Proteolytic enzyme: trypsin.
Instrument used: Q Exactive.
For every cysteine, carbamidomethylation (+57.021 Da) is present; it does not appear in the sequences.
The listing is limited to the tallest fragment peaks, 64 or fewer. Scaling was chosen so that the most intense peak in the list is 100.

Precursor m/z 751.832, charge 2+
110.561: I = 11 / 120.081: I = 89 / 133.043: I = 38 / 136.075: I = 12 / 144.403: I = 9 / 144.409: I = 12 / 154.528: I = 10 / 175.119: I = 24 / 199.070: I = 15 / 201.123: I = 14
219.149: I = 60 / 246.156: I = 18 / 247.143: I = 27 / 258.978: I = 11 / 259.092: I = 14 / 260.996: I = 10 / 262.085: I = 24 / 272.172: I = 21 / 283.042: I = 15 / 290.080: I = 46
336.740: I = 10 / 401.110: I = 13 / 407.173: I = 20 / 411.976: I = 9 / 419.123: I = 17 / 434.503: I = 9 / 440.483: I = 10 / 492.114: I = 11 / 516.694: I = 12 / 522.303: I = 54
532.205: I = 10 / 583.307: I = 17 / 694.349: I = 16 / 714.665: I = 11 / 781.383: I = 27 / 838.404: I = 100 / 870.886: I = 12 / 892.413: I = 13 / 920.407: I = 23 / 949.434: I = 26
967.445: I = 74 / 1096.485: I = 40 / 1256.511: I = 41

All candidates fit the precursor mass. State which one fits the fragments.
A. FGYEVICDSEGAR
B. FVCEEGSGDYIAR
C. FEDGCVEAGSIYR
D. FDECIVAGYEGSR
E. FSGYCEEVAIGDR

The answer is B.

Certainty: firm, 99%
Annotation:
- y_1, 175.119
- y_2, 246.156
- y_4, 522.303
- y_6, 694.349
- y_7, 781.383
- y_8, 838.404
- y_9, 967.445
- y_10, 1096.485
- y_11, 1256.511
- b_2, 247.143
- b_3, 407.173
- y_9-H2O, 949.434
- a_2, 219.149
- EE internal, 259.092
- CE-CO internal, 262.085
- CE internal, 290.080
- CEE-H2O internal, 401.110
- CEE internal, 419.123
- imm. F, 120.081
- imm. C(cam), 133.043
- imm. Y, 136.075